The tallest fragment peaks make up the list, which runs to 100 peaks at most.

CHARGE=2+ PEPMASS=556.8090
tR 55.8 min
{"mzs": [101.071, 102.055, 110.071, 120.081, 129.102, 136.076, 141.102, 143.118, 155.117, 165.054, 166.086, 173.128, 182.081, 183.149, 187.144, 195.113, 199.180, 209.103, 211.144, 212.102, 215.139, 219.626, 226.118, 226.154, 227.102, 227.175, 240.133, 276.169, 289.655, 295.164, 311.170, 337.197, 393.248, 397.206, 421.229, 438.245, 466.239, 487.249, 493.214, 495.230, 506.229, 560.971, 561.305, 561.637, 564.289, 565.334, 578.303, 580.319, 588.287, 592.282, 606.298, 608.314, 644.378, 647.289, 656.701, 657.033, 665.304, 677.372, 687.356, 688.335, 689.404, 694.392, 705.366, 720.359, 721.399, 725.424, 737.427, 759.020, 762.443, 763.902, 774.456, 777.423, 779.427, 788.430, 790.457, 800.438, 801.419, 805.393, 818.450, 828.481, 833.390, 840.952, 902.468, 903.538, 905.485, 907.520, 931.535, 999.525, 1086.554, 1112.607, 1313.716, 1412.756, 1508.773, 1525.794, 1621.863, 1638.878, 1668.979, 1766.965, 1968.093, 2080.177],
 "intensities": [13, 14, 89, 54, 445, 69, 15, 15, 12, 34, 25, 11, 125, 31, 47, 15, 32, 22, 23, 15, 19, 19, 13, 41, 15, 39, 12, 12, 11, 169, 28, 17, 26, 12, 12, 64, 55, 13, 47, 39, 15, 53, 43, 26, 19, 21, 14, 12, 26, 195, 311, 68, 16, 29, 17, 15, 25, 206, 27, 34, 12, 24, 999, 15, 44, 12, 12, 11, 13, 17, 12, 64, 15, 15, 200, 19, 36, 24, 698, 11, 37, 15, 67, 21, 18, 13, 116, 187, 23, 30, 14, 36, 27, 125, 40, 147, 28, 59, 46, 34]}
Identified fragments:
m/z 182.081: y1
m/z 295.164: y2
m/z 644.378: y5
m/z 788.430: y7
m/z 902.468: y8
m/z 999.525: y9
m/z 211.144: b2
m/z 606.298: b6
m/z 705.366: b7
m/z 818.450: b8
m/z 931.535: b9
m/z 588.287: b6-H2O
m/z 687.356: b7-H2O
m/z 688.335: b7-NH3
m/z 800.438: b8-H2O
m/z 801.419: b8-NH3
m/z 183.149: a2
m/z 578.303: a6
m/z 677.372: a7
m/z 790.457: a8
m/z 903.538: a9
m/z 1112.607: precursor
m/z 199.180: internal-IL-CO
m/z 212.102: internal-PN
m/z 227.175: internal-IL
m/z 493.214: internal-PNGSH
m/z 592.282: internal-PNGSHV
m/z 110.071: Imm-H
m/z 136.076: Imm-Y
Possible sequences:
1) LPNGSHVILY | 99%
Modified residues: none
Precursor error: +0.8 ppm
Matched intensity: 61%
Cleavages seen: 8 of 9
Measured neutral mass: 1111.603 Da
Residues whose order the peaks leave open: G4-S5

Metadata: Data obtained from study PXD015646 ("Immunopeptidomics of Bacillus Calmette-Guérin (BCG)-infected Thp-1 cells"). Recorded for this sample: organism: Homo sapiens infected with Mycobacterium bovis BCG; strain: THP-1; material: macrophage-like cells (PMA-differentiated); treatment: infection with BCG-GFP; extract: HLA class I-bound peptides (W6/32 immunoprecipitation); fraction: pooled even HPLC fractions. The peptides went into the measurement without being digested by a protease. Mass spectrometer used: Orbitrap Fusion Lumos.